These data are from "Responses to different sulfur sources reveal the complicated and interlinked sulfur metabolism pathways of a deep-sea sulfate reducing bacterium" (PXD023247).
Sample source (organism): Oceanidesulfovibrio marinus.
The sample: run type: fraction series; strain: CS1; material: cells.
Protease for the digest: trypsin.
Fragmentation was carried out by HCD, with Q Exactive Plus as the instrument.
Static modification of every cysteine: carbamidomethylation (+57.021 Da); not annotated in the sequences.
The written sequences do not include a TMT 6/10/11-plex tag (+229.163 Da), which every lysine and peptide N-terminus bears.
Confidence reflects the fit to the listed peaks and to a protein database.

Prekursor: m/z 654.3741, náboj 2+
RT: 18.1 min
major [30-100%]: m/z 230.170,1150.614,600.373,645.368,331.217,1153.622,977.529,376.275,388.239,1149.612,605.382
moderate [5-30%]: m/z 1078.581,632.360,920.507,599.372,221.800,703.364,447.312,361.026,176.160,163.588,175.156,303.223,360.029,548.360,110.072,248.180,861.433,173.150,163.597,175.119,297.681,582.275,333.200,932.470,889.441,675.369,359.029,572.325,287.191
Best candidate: TGPSMGTAK
Assignment confidence: 99%
Next best: none in contention
PTMs: only the fixed ones
Elemental formula: C50[13C]8H100N12[15N]2O17S
Precursor error: +1.2 ppm
Bond coverage: 7 of 8
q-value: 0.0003
From protein: Mechanosensitive ion channel family protein (E8L03_19340, A0ABX6NMJ6)
Protein's organism: Oceanidesulfovibrio marinus
Order not shown by the fragments: P3-S4
Labelled peaks:
230.170  tag ion
303.223  a1
331.217  b1
376.275  y1
388.239  b2
447.312  y2
548.360  y3
572.325  b4
605.382  y4
645.368  precursor-H2O 2+
675.369  a5
703.364  b5
861.433  b7
920.507  y7
932.470  b8
977.529  y8